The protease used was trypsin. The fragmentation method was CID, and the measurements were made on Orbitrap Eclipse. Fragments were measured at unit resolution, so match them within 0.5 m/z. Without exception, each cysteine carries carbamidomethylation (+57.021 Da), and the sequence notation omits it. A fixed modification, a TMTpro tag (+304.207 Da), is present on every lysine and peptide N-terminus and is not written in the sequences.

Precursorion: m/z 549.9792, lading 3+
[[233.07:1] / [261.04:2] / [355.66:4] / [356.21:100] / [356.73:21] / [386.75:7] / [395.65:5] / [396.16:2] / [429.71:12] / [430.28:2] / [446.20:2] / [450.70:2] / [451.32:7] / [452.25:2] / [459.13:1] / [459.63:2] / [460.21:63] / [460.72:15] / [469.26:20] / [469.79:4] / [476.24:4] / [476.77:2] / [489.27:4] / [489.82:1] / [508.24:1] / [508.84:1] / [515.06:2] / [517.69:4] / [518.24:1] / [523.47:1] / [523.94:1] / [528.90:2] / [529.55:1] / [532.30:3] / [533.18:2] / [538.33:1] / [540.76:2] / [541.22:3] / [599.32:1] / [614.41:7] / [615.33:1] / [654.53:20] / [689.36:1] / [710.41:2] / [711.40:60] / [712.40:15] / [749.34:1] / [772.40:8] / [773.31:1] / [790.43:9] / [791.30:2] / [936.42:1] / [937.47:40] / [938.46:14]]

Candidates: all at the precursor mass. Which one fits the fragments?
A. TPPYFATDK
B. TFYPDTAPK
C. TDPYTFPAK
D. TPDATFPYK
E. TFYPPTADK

D, TPDATFPYK. Matched b and y ions stand at 1 for A, 1 for B, 1 for C, 8 for D and 1 for E.

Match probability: 0.99
Fragment assignments:
m/z 356.21: y3++
m/z 386.75: b5-H2O++
m/z 395.65: b5++
m/z 429.71: y4++
m/z 451.32: y1
m/z 452.25: y1 iso1
m/z 460.21: b6-H2O++
m/z 469.26: b6++
m/z 517.69: b7++
m/z 614.41: y2
m/z 615.33: y2 iso1
m/z 711.40: y3
m/z 712.40: y3 iso1
m/z 772.40: b5-H2O
m/z 773.31: b5-H2O iso1
m/z 790.43: b5
m/z 791.30: b5 iso1
m/z 937.47: b6
m/z 938.46: b6 iso1